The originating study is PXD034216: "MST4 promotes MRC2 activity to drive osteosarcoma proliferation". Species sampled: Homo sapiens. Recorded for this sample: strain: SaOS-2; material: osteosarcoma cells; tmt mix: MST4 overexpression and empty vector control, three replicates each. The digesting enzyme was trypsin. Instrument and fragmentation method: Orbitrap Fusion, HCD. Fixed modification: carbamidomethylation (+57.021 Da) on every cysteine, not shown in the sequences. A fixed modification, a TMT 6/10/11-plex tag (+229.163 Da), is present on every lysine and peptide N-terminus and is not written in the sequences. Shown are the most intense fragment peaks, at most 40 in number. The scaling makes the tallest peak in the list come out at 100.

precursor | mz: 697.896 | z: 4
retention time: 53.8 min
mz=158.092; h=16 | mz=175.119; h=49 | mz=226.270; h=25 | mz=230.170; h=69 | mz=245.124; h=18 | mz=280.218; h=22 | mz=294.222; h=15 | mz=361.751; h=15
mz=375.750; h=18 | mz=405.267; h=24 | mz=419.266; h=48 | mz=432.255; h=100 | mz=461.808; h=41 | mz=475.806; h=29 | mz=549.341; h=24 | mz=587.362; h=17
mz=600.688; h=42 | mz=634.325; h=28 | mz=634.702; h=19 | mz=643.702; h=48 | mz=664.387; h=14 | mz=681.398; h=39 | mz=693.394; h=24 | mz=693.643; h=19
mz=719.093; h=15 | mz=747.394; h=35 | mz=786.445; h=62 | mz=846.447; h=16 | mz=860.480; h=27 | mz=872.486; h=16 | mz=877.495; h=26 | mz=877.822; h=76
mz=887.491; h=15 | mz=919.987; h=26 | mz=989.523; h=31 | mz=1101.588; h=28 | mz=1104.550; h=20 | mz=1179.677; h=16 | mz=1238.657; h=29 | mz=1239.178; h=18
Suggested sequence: KYSIFTEKDEILSDVASR
Assignment confidence: secure
Mods: only the fixed ones; Theoretical neutral mass: 2787.5627 Da; Matched intensity: 68%; Bonds covered: 13 of 17; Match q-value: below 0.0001; From protein: Cysteine protease ATG4B (ATG4B, Q9Y4P1); Residues: 32-49; Taxon: Homo sapiens; Observed mass: 2787.555 Da; Residues the ladder does not order: T6-E7, S13-D14, V15-S17
Labelled peaks: 175.119 y1, 432.255 y4, 747.394 y7, 860.480 y8, 989.523 y9, 1104.550 y10, 846.447 y13(2+), 919.987 y14(2+), 1101.588 y17(2+), 294.222 b1(2+), 375.750 b2(2+), 419.266 b3(2+), 475.806 b4(2+), 549.341 b5(2+), 664.387 b7(2+), 600.688 b9(3+), 643.702 b10(3+), 681.398 b11(3+), 719.093 b12(3+), 786.445 b14(3+), 158.092 y1-17, 245.124 y2-17, 693.394 p-18(4+), 693.643 p-17(4+), 230.170 whole tag